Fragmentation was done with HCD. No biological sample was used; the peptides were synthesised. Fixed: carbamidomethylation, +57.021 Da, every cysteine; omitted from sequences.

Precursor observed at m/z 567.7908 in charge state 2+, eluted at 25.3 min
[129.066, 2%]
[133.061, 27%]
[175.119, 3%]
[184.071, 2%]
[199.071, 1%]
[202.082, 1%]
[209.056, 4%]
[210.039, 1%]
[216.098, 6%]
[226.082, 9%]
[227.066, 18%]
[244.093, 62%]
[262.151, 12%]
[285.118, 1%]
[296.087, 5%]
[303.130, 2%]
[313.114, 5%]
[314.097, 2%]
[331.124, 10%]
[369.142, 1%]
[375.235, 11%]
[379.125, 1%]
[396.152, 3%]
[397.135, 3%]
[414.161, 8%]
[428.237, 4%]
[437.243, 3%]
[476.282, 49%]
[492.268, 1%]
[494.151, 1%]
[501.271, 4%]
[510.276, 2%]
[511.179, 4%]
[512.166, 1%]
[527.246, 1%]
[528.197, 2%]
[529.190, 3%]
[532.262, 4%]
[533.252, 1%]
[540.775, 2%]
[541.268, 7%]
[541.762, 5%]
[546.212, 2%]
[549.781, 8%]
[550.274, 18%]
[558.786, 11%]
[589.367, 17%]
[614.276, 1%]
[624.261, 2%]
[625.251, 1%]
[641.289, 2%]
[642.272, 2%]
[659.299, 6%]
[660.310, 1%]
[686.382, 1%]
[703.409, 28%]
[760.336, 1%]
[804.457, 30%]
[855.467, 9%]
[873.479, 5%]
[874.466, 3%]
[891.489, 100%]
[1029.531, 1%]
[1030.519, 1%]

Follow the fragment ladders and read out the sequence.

Precursor m/z 567.7908, charge 2+, neutral mass 1133.567 Da.

y series, read from the C-terminus, beginning at water plus a proton (19.018):
y1 175.119: +156.101 = R
y2 262.151: +87.032 = S
y3 375.235: +113.084 = L/I
y4 476.282: +101.047 = T
y5 589.367: +113.085 = L/I
y6 703.409: +114.042 = N
y7 804.457: +101.048 = T
y8 891.489: +87.032 = S
Last y -> MH+ (whole peptide): 243.09 = a gap (could be D + Q, or E + N, or G + W, in either order)

b series, N-terminal end first, starting from the mass of a proton (1.007):
b2 244.093: +243.086 = a gap (could be D + Q, or E + N, or G + W, in either order)
b3 331.124: +87.031 = S
b5 546.212: +215.088 = a gap (could be N + T, or Q + S, in either order)
b6 659.299: +113.087 = L/I

These steps get as far as [gap 243.086]STNLTLSR, leaving the gaps open. I and L are not distinguished.

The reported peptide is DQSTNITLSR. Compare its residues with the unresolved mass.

The gap of 243.086 is DQ, calculated 243.086.
Total: 1133.568 Da calculated, 1133.567 Da from the precursor.

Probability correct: 99%
Ion assignments:
y1: 175.119
y2: 262.151
y3: 375.235
y4: 476.282
y5: 589.367
y6: 703.409
y7: 804.457
y8: 891.489
y9²⁺: 510.276
b2: 244.093
b3: 331.124
b5: 546.212
b6: 659.299
y6-NH3: 686.382
y8-H2O: 873.479
y8-NH3: 874.466
y8-H2O²⁺: 437.243
y9-H2O²⁺: 501.271
b2-H2O: 226.082
b2-NH3: 227.066
b3-H2O: 313.114
b3-NH3: 314.097
b4-H2O: 414.161
b5-NH3: 529.190
b6-H2O: 641.289
b6-NH3: 642.272
a2: 216.098
a3: 303.130
precursor-H2O²⁺: 558.786